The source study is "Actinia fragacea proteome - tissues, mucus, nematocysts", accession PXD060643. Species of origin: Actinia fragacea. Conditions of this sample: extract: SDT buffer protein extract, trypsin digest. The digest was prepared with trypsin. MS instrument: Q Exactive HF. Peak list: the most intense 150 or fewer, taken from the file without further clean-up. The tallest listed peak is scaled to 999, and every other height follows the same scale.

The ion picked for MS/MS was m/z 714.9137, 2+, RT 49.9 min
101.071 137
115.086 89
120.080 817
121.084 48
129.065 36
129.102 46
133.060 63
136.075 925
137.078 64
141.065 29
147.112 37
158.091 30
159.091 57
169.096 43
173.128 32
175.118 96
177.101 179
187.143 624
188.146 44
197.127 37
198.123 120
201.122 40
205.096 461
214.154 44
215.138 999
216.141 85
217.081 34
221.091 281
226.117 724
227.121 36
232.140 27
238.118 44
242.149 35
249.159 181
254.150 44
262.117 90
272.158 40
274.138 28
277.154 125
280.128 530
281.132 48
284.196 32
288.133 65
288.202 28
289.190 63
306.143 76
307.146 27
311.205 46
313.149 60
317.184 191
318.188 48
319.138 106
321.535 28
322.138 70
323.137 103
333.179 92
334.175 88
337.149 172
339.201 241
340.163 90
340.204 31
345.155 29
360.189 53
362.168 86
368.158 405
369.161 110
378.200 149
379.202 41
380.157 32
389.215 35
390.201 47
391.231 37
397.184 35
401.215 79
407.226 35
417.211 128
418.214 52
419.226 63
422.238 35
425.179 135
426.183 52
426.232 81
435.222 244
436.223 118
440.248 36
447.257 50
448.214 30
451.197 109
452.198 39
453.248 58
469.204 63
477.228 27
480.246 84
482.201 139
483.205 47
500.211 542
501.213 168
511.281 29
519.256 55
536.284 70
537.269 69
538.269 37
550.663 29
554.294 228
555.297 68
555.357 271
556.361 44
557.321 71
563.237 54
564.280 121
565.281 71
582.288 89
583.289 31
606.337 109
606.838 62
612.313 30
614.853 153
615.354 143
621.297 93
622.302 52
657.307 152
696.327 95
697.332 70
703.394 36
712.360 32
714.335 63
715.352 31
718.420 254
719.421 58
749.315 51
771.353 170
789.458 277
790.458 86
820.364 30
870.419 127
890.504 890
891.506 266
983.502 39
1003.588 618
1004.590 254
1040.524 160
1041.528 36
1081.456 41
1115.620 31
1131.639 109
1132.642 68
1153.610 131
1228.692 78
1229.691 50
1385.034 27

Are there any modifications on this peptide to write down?
Negative.

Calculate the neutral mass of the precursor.
It is 1427.813 Da, since (m/z − 1.00728) × 2 gives that value.

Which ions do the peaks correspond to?
101.071 imm Q, 136.075 imm Y, 137.078 imm Y isotope, 158.091 y1-NH3, 173.128 a2, 175.118 y1, 201.122 b2, 284.196 int. AVI, 288.202 y2, 313.149 int. SPQ, 339.201 int. PQI, 340.204 int. PQI isotope, 426.232 b4, 440.248 int. PQIT, 511.281 int. PQITA, 555.357 y5, 556.361 y5 isotope, 557.321 y10-H2O(2+), 606.337 y11-NH3(2+), 606.838 y11-NH3(2+) isotope, 614.853 y11(2+), 615.354 y11(2+) isotope, 718.420 y6, 719.421 y6 isotope, 789.458 y7, 790.458 y7 isotope, 890.504 y8, 891.506 y8 isotope, 1003.588 y9, 1004.590 y9 isotope, 1131.639 y10, 1132.642 y10 isotope, 1228.692 y11, 1229.691 y11 isotope

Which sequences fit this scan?
ISPQITAYPAVIR, confident
Another precursor seems to contribute: YIIGLVNPQC(cam)PR (2+), giving 277.154 b2, 447.257 b4, 657.307 y5, 771.353 y6, 870.419 y7, 983.502 y8, 1040.524 y9, 1153.610 y10